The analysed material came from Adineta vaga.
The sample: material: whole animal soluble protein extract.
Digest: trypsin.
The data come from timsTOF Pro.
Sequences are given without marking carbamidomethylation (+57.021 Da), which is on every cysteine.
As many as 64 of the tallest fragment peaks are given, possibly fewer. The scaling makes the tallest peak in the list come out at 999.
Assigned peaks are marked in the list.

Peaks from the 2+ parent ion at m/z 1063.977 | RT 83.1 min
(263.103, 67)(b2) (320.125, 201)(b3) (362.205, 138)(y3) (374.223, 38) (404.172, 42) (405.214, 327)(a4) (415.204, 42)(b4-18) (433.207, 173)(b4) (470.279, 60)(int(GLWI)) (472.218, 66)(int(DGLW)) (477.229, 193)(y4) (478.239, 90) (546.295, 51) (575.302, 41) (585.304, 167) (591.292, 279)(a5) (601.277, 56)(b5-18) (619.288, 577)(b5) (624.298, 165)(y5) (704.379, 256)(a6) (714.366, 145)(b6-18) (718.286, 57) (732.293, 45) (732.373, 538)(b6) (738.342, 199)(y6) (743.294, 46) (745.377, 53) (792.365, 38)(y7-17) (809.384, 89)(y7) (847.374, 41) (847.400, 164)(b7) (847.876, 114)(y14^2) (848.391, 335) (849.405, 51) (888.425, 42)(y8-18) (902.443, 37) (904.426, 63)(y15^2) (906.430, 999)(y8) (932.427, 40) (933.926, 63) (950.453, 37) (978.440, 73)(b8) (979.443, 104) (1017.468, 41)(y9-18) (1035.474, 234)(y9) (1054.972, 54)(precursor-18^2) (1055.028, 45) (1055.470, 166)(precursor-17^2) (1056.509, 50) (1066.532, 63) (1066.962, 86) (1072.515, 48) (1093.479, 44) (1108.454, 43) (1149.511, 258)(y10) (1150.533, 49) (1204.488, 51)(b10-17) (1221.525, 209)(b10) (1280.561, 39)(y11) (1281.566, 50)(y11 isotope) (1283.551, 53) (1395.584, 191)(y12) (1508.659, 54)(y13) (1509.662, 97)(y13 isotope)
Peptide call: FDGLWIDMNEPANFDTNK (prob. 0.80) / FDGIWIDMNEPANFDTNK (prob. 0.20)
These differ only by I and L, which have the same mass.